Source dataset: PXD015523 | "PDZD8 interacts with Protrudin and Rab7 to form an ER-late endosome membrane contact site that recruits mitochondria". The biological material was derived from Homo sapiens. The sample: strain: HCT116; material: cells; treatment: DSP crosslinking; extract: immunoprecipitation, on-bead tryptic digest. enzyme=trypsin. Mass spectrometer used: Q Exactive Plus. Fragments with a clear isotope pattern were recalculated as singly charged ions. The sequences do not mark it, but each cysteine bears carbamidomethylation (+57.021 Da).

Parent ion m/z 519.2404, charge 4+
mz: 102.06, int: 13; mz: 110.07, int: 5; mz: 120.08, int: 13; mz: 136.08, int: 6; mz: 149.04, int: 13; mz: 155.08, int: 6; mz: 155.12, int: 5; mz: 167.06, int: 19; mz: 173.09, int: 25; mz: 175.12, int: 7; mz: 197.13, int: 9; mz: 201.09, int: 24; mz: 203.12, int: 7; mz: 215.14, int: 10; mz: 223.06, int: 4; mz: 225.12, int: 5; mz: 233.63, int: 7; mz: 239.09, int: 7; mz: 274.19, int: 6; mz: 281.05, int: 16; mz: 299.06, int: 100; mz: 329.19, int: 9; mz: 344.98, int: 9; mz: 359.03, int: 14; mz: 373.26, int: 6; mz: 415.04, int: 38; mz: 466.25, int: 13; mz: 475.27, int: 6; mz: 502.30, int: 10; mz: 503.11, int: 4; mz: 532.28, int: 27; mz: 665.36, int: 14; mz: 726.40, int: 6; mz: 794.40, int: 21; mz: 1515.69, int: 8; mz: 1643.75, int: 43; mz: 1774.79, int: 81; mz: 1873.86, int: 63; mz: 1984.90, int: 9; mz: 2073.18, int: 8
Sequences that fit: {"AEVMQRPCTCDFLHGPR": "almost certain"}
Molecular formula: C86H136N28O26S3
Precursor mass error: -0.9 ppm
Neutral mass: 2072.932 Da
Identified fragments: {"imm E": 102.06, "imm H": 110.07, "imm F": 120.08, "int. GP": 155.08, "a2": 173.09, "y1": 175.12, "b2": 201.09, "y4^2": 233.63, "y3": 329.19, "y4": 466.25, "y6": 726.40, "b7-H2O": 794.40, "y12": 1515.69, "y13": 1643.75, "y14": 1774.79, "y15": 1873.86, "y16-H2O": 1984.90}